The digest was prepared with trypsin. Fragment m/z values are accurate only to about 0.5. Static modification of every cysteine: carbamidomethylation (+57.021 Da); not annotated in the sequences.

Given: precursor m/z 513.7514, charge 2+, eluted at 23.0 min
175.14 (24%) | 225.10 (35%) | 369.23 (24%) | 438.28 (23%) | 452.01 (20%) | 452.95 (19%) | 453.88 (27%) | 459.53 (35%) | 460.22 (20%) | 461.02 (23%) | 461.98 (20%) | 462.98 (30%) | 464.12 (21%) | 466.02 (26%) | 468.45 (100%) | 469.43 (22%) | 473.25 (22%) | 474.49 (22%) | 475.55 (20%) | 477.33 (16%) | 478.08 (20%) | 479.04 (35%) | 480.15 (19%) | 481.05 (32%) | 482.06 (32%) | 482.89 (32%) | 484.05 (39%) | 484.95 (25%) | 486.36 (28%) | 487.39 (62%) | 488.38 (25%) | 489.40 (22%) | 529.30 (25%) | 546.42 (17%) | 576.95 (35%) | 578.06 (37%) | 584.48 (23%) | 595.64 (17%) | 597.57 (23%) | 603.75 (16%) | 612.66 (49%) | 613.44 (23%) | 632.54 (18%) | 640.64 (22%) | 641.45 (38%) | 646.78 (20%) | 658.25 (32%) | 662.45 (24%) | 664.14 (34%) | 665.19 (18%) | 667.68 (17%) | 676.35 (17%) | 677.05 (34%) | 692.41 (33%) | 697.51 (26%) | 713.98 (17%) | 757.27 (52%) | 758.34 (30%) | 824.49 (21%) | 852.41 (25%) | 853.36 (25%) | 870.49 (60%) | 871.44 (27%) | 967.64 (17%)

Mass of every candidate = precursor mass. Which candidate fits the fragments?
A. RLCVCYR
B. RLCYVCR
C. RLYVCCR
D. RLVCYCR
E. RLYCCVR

D fits best.

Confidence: very high, 99%
Peaks accounted for:
- 175.14: y1 +R
- 658.25: y4 +CYC
- 757.27: y5 +V
- 870.49: y6 +L
- 369.23: b3 +RLV
- 529.30: b4 +C
- 692.41: b5 +Y
- 852.41: b6 +C
- 758.34: y5 M+1
- 871.44: y6 M+1